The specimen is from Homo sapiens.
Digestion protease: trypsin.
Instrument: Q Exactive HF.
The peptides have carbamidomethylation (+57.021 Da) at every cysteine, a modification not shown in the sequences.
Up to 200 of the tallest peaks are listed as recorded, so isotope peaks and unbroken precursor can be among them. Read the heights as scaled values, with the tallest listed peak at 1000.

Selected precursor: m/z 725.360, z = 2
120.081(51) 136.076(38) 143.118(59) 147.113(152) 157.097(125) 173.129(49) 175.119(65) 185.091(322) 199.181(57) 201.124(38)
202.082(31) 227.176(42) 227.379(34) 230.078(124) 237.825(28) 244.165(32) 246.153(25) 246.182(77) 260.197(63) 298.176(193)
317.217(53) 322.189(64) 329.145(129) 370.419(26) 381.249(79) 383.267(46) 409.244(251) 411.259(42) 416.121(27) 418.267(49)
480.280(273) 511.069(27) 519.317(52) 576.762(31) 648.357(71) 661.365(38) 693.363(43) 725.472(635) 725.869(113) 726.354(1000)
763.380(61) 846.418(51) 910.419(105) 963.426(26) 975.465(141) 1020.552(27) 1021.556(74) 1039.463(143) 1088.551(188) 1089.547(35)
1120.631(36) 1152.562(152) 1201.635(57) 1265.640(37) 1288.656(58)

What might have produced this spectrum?
#1 PSILEM(+15.99)DETSALK (0.99)

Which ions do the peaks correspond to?
147.11 y1
260.20 y2
418.27 y4
519.32 y5
648.36 y6
763.38 y7
910.42 y8
1039.46 y9
1265.64 y11
185.09 b2
298.18 b3
411.26 b4
846.42 y8-64
975.47 y9-64
1088.55 y10-64
1201.64 y11-64
1288.66 y12-64
157.10 a2
383.27 a4
693.36 prec-64^2
1089.55 y10-64 iso1

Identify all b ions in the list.
b2, b3 and b4.